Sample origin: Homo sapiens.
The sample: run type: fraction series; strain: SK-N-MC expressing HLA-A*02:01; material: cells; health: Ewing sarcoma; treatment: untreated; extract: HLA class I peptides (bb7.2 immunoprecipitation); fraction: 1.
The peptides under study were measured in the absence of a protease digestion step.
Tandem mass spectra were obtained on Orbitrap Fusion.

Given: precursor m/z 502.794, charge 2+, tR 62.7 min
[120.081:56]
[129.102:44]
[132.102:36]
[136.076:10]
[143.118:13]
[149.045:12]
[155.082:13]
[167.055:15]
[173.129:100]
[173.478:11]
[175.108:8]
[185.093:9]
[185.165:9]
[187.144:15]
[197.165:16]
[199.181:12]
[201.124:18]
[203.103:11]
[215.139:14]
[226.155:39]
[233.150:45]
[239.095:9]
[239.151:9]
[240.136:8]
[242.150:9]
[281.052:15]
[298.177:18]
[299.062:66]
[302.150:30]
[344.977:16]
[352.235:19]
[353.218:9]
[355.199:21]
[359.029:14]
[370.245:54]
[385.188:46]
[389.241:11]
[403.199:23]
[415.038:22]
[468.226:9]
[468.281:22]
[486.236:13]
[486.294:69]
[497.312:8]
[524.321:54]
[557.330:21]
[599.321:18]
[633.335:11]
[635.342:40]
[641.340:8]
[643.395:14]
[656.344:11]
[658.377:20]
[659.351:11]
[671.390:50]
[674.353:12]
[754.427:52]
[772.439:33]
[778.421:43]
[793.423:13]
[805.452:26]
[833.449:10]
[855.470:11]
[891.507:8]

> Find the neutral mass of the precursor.
1003.573 Da, which is the difference m/z − 1.00728 multiplied by 2.

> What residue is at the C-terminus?
Leucine or isoleucine, L/I.

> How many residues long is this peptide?
Residues: 9.

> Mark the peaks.
120.081 (immonium F) | 524.321 (b5) | 370.245 (b3) | 754.427 (b7-H2O) | 671.390 (b6) | 233.150 (y2) | 635.342 (y6) | 132.102 (y1) | 772.439 (b7) | 302.150 (int PGF) | 403.199 (int PGFT) | 352.235 (b3-H2O) | 215.139 (y2-H2O) | 643.395 (a6) | 855.470 (b8-H2O) | 353.218 (b3-NH3) | 239.151 (b2-H2O) | 240.136 (b2-NH3)

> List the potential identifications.
KQLPGFTTL
Reliability: very strong

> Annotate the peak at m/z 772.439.
At m/z 772.439 the ion is b7, which denotes the first 7 residues (KQLPGFT), charge 1+.

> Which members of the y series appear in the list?
y1, y2 and y6.

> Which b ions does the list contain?
b3, b5, b6 and b7.